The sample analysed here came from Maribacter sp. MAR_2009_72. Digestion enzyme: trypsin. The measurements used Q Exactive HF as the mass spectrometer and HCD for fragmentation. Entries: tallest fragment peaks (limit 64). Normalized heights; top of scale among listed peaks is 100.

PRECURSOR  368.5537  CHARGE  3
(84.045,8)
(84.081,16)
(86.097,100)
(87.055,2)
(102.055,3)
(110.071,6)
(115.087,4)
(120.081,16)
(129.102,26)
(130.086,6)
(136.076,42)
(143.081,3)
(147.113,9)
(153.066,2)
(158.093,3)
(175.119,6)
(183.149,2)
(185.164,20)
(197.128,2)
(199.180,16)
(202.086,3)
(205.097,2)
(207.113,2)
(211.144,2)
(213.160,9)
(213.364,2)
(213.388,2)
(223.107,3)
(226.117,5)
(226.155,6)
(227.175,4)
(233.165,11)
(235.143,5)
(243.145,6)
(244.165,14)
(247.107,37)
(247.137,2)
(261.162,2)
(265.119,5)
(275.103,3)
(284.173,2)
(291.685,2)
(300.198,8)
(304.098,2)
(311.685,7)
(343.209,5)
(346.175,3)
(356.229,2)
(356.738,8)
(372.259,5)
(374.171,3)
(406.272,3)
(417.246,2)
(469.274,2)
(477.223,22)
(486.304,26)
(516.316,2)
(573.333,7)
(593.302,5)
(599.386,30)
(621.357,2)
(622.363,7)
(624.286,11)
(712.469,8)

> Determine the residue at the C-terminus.
Lysine, symbol K.

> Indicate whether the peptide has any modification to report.
None to report.

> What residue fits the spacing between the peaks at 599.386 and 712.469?
The residue mass of leucine or isoleucine (L/I) is 113.084, which matches the gap of 113.083.

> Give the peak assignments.
- 147.113: y1 +K
- 244.165: y2 +P
- 372.259: y3 +K
- 486.304: y4 +N
- 599.386: y5 +L
- 300.198: y5^2
- 712.469: y6 +L
- 356.738: y6^2
- 406.272: y7^2 +V
- 129.102: y1-H2O
- 130.086: y1-NH3
- 226.155: y2-H2O
- 469.274: y4-NH3
- 235.143: y4-NH3^2
- 291.685: y5-NH3^2
- 275.103: b2-H2O
- 374.171: b3-H2O
- 102.055: a1
- 265.119: a2
- 185.164: internal VL-CO
- 199.180: internal LL-CO
- 213.160: internal VL
- 227.175: internal LL
- 243.145: internal NK
- 356.229: internal LNK
- 84.045: immonium E-H2O
- 84.081: immonium K-NH3
- 86.097: immonium L/I
- 87.055: immonium N
- 136.076: immonium Y

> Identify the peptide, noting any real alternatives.
  EYVLLNKPK (secure, 99%)

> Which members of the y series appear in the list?
y1, y2, y3, y4, y5, y6 and y7.

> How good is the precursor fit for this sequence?
Expected m/z 368.5535; deviation +0.6 ppm.

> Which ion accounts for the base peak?
m/z 86.097 corresponds to immonium L/I, i.e. the immonium ion of leucine or isoleucine.

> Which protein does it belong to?
23S rRNA pseudouridine2605 synthase (SAMN05192540_0709, A0A1H4K1U4, Maribacter dokdonensis), residues 106 to 114 (not unique: other genes encoding it, 2).